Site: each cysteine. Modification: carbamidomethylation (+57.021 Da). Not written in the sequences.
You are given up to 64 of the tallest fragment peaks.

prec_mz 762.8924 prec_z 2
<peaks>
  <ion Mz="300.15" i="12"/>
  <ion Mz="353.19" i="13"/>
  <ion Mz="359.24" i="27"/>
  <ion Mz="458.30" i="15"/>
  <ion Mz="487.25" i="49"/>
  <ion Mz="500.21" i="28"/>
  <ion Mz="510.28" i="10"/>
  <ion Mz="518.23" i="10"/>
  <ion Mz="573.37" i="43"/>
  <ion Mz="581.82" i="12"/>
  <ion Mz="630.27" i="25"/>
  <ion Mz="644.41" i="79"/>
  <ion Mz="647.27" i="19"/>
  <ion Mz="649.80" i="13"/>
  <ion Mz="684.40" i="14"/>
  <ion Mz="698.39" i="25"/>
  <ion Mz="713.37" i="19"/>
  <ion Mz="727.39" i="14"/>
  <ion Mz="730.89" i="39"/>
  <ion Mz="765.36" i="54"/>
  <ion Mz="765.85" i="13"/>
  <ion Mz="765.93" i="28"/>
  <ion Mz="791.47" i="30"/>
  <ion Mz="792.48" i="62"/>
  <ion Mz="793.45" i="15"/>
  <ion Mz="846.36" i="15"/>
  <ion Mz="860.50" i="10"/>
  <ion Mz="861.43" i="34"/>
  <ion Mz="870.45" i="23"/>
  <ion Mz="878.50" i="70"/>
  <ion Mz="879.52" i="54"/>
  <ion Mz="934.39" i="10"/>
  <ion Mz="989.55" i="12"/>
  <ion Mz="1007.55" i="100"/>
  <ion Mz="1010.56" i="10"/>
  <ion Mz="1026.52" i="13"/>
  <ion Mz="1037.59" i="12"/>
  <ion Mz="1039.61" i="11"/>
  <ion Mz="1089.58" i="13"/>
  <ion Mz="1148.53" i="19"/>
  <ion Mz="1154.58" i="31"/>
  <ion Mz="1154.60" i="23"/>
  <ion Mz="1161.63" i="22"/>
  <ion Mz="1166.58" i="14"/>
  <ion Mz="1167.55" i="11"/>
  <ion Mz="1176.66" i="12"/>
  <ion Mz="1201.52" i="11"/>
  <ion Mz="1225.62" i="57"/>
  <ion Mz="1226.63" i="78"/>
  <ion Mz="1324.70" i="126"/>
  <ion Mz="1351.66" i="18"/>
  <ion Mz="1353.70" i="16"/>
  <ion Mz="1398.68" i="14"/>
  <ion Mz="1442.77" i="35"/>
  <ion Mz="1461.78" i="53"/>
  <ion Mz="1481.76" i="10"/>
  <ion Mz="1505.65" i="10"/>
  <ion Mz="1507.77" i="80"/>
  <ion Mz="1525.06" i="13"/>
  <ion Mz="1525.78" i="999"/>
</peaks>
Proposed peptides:
1. EAVAM[Oxidation]ESFAK[hydroxyisobutyryl]ALR - 0.90
Modified residues: oxidation on M5 and hydroxyisobutyrylation on K10; Theoretical neutral mass: 1523.7654 Da; Explained intensity: 31%; From protein: T-complex protein 1 subunit beta (Cct2, P80314); Position in protein: 432-444; Precursor neutral mass: 1523.770 Da; Order not shown by the fragments: E1-A2, A11-R13
Annotation: y11 = 1324.70 | y8 = 1007.55 | y5 = 644.41 | y10+i = 1226.63 | y7 = 878.50 | y10 = 1225.62 | y4 = 573.37 | p-CH4SO²⁺ = 730.89 | y9 = 1154.58 | y6 = 791.47 | b5-H2O = 500.21 | y3 = 359.24 | y10-CH4SO = 1161.63 | b10-H2O = 1148.53 | b6 = 647.27 | b4-H2O = 353.19 | b3 = 300.15 | y8-H2O = 989.55 | y7-H2O = 860.50 | b9-H2O = 934.39 | b5 = 518.23

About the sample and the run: The biological source of the sample is Mus musculus. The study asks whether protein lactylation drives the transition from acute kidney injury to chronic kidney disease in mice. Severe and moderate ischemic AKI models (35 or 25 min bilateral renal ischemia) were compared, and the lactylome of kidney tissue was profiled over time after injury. Protease: trypsin. Instrument used: timsTOF Pro. Multiply charged fragments may be listed at their singly charged m/z, since the data were charge-deconvoluted.